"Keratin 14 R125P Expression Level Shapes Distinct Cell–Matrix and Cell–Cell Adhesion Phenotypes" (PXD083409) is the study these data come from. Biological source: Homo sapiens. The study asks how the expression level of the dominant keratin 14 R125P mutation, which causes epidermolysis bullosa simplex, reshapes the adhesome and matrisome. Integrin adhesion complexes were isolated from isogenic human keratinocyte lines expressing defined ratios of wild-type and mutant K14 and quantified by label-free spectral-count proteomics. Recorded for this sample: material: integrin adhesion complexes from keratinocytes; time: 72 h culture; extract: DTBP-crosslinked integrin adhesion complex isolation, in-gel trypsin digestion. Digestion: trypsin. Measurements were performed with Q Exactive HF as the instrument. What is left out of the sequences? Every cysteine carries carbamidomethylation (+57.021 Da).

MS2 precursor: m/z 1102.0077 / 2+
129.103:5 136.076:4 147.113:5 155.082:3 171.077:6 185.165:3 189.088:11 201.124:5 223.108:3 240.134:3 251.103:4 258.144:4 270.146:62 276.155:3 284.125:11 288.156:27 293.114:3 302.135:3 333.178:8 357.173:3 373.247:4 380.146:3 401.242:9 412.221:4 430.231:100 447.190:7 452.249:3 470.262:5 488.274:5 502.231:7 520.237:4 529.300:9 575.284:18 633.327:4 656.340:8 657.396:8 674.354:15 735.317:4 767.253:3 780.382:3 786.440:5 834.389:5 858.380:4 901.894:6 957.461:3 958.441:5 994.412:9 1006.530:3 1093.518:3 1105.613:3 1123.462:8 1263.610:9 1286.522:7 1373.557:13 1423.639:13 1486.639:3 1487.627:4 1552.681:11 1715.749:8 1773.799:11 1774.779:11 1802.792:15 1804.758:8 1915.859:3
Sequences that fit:
- STVISYECCPGYEKVPGEK	99%
Modified residues: only the fixed ones | Molecular formula: C95H147N23O33S2 | Mass error: +1.6 ppm | Cleavages seen: 15 of 18 | Protein match: Transforming growth factor-beta-induced protein ig-h3 (TGFBI, Q15582)
Labelled peaks: 129.103 (y1-H2O) | 136.076 (Y immonium) | 147.113 (y1) | 155.082 (int(PG)) | 171.077 (b2-H2O) | 189.088 (b2) | 201.124 (int(TV)) | 223.108 (int(SY-CO)) | 251.103 (int(SY)) | 258.144 (y2-H2O) | 270.146 (b3-H2O) | 276.155 (y2) | 284.125 (int(PGE)) | 288.156 (b3) | 293.114 (int(YE)) | 333.178 (y3) | 373.247 (a4) | 380.146 (int(SYE)) | 401.242 (b4) | 412.221 (y4-H2O) | 430.231 (y4) | 447.190 (int(PGYE)) | 470.262 (b5-H2O) | 488.274 (b5) | 529.300 (y5) | 575.284 (int(PGYEK)) | 633.327 (b6-H2O) | 657.396 (y6) | 674.354 (int(PGYEKV)) | 780.382 (b7) | 786.440 (y7) | 858.380 (y14^2) | 901.894 (y15^2) | 958.441 (y16^2) | 1006.530 (y9) | 1263.610 (y11) | 1423.639 (y12) | 1552.681 (y13) | 1715.749 (y14) | 1773.799 (b15) | 1802.792 (y15) | 1915.859 (y16)